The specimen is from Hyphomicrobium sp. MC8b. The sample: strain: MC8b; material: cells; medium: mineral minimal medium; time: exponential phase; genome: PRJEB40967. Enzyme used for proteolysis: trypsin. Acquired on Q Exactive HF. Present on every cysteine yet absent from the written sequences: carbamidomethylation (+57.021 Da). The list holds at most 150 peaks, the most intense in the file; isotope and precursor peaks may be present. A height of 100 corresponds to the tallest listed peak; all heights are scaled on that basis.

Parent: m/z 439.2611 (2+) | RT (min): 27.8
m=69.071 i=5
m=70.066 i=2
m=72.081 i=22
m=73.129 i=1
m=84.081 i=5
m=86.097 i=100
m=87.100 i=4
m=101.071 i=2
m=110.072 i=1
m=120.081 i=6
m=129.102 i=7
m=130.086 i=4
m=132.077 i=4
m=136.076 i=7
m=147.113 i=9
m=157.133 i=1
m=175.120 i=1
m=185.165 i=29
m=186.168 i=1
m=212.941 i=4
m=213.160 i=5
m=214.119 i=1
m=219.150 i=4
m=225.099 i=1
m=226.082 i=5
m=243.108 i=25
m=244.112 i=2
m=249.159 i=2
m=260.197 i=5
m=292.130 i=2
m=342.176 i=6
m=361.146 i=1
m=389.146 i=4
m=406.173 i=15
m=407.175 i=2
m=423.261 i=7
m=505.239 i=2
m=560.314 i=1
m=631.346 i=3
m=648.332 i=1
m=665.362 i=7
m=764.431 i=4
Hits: {"IVNQYIK": "very strong"}
Modifications: none
Cleavages seen: 5 of 6
Protein: Protein-export protein SecB (secB, A0A1I7NSN4)
Position in protein: 27-33
Stretches of unproven order: N3-Q4
Ion assignments: 72.081: imm(V) | 84.081: imm(K-NH3) | 86.097: imm(L/I) | 87.100: imm(L/I) isotope | 101.071: imm(Q) | 129.102: y1-H2O+ | 130.086: y1-NH3+ | 136.076: imm(Y) | 147.113: y1+ | 185.165: a2+ | 186.168: a2+ isotope | 213.160: b2+ | 214.119: int VN | 243.108: int NQ | 244.112: int NQ isotope | 260.197: y2+ | 292.130: int QY | 342.176: int VNQ | 406.173: int NQY | 407.175: int NQY isotope | 423.261: y3+ | 505.239: int VNQY | 648.332: y5-NH3+ | 665.362: y5+ | 764.431: y6+